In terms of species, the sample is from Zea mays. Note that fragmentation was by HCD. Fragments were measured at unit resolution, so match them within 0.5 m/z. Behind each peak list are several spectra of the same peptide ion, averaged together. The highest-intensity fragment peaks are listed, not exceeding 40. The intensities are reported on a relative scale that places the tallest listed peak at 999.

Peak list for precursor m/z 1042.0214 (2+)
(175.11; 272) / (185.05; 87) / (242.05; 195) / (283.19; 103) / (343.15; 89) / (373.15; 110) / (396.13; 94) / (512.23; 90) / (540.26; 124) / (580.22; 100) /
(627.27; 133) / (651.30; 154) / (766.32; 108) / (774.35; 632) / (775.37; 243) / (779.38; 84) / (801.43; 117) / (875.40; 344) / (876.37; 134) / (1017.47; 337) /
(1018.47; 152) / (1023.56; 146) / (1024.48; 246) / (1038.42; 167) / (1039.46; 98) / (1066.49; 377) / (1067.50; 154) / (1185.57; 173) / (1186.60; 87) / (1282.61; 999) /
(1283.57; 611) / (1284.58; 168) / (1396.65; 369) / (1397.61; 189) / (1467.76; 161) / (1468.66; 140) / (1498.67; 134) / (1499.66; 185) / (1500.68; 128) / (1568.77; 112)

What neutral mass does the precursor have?
2082.028 Da, the result of (m/z minus 1.00728) times 2.

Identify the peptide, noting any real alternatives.
LGAATTTANPFYTPHEVHR 0.99

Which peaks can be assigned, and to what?
  175.11 y1
  242.05 b3
  396.13 b5-H2O
  540.26 y4
  774.35 y6
  775.37 y6 isotope
  801.43 b9
  875.40 y7
  876.37 y7 isotope
  1017.47 a11
  1038.42 y8
  1039.46 y8 isotope
  1185.57 y9
  1186.60 y9 isotope
  1282.61 y10
  1283.57 y10 isotope
  1396.65 y11
  1397.61 y11 isotope
  1467.76 y12
  1468.66 y12 isotope
  1568.77 y13

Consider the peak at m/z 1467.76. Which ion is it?
m/z 1467.76 is y12: the last 12 residues (ANPFYTPHEVHR), charge 1+.

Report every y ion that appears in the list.
y1, y4, y6, y7, y8, y9, y10, y11, y12 and y13.

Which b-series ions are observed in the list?
b3 and b9.